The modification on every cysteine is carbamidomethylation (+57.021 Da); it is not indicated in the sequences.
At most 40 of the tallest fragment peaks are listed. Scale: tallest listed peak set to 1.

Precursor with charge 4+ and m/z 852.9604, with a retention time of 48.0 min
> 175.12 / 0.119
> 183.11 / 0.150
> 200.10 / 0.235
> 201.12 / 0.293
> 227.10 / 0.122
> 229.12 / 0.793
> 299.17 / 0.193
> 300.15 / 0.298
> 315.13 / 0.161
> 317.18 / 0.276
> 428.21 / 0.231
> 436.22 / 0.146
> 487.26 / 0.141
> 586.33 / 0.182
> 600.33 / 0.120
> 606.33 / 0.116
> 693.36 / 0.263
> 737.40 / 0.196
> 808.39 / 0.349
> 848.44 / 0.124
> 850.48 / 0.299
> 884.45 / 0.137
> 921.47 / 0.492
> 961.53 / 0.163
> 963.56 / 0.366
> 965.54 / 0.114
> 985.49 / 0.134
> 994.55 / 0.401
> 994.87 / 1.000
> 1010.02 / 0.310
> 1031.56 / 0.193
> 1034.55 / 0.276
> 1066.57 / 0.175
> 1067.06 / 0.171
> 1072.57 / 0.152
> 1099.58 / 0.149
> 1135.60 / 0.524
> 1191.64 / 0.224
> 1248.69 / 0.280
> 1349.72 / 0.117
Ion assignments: 436.22 = y4 | 606.33 = y6 +GI | 693.36 = y7 +S | 808.39 = y8 +D | 921.47 = y9 +I | 1034.55 = y10 +I | 1135.60 = y11 +T | 1248.69 = y12 +L | 1349.72 = y13 +T | 1010.02 = y19^2+ | 1066.57 = y20^2+ +I | 1191.64 = y22^2+ +HI | 994.55 = y27^3+ | 229.12 = b2 +LD | 300.15 = b3 +A | 428.21 = b4 +Q | 201.12 = a2 | 848.44 = p-18^4+ | 200.10 = internal AQ | 227.10 = internal PE | 315.13 = internal DAQ | 600.33 = internal PELFI | 737.40 = internal PELFIH
Ranking:
  LDAQPELFIHIIPDKTNNTLTIIDSGIGMTK (0.99)
Mods: none
Explained intensity: 61%
Bond coverage: 15 of 30
Measured neutral mass: 3407.812 Da

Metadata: This one is from Nicotiana benthamiana. The sample: material: leaf; treatment: AZD-8055 (TOR inhibitor); dose: 10 µM. The peptides result from digestion with trypsin. Fragmentation by HCD; spectra measured on Q Exactive.